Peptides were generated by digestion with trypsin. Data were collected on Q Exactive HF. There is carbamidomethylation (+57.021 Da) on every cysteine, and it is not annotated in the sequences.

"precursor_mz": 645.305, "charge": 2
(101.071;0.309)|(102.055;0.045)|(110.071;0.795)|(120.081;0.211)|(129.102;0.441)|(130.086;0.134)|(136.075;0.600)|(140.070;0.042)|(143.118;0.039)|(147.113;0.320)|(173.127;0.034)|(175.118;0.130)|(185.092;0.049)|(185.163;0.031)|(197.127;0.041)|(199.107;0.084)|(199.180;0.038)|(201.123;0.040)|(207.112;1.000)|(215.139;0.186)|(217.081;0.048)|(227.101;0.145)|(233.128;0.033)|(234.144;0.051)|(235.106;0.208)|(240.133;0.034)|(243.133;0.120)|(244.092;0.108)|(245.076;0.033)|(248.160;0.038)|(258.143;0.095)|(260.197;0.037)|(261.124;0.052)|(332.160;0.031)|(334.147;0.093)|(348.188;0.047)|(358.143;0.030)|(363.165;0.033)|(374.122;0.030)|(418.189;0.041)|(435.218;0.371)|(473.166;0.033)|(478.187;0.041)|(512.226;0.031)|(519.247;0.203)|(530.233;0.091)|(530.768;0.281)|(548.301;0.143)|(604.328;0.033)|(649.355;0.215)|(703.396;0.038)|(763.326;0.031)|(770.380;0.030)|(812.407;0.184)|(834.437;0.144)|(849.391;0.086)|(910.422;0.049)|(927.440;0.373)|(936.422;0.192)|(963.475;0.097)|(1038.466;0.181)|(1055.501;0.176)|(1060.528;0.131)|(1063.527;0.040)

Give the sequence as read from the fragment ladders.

With a charge of 2+, the precursor at m/z 645.305 amounts to 1288.595 Da as a neutral molecule.

y ions read from the C-terminal end; the starting point is water plus a proton (19.018):
y1 147.113: +128.095 = K
y2 234.144: +87.031 = S
y3 348.188: +114.044 = N
y4 435.218: +87.030 = S
y5 548.301: +113.083 = L/I
y6 649.355: +101.054 = T
y7 812.407: +163.052 = Y
y8 927.440: +115.033 = D
y9 1055.501: +128.061 = Q
Mass difference, last y ion to MH+: 234.10 = a gap, perhaps A + Y, or F + S, or H + P

Here is the b series, read from the N-terminus and starting from a proton (1.007):
b2 235.106: +234.099 = a gap, perhaps A + Y, or F + S, or H + P
b3 363.165: +128.059 = Q
b4 478.187: +115.022 = D

Reading, N- to C-terminus: [234.099 Da]QDYTLSNSK (unresolved stretches are given as masses). Leu and Ile weigh the same, so both are written L.

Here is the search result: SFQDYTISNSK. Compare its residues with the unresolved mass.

Gap 234.099 -> SF (234.100)
The peptide's calculated mass is 1288.594 Da.

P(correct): 99%
Matched peaks: {"immonium Q": 101.07, "immonium F": 120.08, "y1-H2O": 129.10, "y1-NH3": 130.09, "immonium Y": 136.08, "y1": 147.11, "internal IS-CO": 173.13, "internal TI-H2O": 197.13, "internal IS": 201.12, "a2": 207.11, "internal TI": 215.14, "y2": 234.14, "b2": 235.11, "internal QD": 244.09, "y3": 348.19, "b3": 363.17, "y4-NH3": 418.19, "y4": 435.22, "b4": 478.19, "y9-H2O²⁺": 519.25, "y5": 548.30, "y6": 649.36, "y7": 812.41, "y8-NH3": 910.42, "y8": 927.44, "y9": 1055.50}